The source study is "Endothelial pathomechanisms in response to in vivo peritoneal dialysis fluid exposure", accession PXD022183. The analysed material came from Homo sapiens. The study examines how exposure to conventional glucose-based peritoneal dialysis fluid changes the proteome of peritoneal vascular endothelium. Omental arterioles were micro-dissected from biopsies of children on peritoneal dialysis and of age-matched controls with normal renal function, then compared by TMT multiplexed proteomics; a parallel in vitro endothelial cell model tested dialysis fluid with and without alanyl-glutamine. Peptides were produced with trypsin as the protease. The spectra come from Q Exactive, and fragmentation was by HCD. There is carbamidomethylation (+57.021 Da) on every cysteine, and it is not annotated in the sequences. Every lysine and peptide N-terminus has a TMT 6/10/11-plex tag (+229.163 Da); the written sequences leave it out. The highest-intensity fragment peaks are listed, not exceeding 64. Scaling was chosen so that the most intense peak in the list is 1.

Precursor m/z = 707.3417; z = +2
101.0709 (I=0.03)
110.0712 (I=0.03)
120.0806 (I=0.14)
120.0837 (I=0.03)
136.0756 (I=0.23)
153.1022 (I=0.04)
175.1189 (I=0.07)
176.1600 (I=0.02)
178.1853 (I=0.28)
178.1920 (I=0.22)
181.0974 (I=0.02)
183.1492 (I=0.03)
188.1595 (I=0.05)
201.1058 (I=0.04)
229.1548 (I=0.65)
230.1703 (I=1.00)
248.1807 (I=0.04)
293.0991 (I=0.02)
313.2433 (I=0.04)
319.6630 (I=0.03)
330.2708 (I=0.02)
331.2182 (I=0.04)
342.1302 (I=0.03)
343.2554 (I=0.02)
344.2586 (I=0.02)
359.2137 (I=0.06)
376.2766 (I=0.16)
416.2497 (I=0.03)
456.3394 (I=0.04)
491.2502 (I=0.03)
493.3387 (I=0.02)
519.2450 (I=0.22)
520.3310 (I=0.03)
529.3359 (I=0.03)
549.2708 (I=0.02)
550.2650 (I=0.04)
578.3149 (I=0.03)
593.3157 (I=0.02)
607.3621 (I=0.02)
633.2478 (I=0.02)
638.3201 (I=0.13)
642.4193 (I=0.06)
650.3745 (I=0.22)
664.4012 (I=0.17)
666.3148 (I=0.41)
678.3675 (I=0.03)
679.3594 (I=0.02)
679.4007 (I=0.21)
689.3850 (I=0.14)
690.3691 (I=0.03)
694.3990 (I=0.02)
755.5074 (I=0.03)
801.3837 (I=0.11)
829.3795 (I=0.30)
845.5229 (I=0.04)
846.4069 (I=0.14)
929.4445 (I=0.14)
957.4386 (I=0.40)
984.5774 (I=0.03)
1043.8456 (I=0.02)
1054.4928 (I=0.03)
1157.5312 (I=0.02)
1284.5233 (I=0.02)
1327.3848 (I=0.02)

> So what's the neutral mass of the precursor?
The value is 1412.669 Da, the product of (m/z − 1.00728) and 2.

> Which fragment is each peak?
229.1548 y2+; 359.2137 b1+; 519.2450 b2+; 666.3148 b3+; 829.3795 b4+; 957.4386 b5+; 1054.4928 b6+; 331.2182 a1+; 491.2502 a2+; 638.3201 a3+; 801.3837 a4+; 929.4445 a5+; 101.0709 immonium Q; 120.0806 immonium F; 136.0756 immonium Y; 230.1703 cleaved tag

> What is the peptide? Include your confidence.
ECFYQPMPL
Confidence in the match: confident

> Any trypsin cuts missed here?
There are none.

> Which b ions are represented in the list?
b1, b2, b3, b4, b5 and b6.